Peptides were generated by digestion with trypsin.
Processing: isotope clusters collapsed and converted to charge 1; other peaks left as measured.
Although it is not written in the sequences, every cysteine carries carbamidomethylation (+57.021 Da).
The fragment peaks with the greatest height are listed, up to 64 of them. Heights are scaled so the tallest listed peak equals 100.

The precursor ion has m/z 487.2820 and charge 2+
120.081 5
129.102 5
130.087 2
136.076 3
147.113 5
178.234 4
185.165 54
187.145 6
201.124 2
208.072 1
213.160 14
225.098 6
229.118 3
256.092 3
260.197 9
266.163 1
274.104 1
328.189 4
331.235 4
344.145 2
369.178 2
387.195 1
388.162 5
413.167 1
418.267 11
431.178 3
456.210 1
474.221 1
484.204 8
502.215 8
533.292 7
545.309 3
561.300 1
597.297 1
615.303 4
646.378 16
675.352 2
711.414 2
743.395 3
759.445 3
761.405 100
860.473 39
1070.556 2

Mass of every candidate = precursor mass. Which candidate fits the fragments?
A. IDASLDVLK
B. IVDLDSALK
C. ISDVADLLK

B, i.e. IVDLDSALK. Matches among the b and y ions: 5 for A, 10 for B and 4 for C.

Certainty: almost certain
Assignments: 129.102 is y1-H2O; 130.087 is y1-NH3; 147.113 is y1; 185.165 is a2; 201.124 is y4-NH3^2; 213.160 is b2; 229.118 is int. DL; 256.092 is int. DSA-H2O; 260.197 is y2; 274.104 is int. DSA; 328.189 is b3; 331.235 is y3; 344.145 is int. DLD; 418.267 is y4; 431.178 is int. DLDS; 533.292 is y5; 646.378 is y6; 743.395 is y7-H2O; 761.405 is y7; 860.473 is y8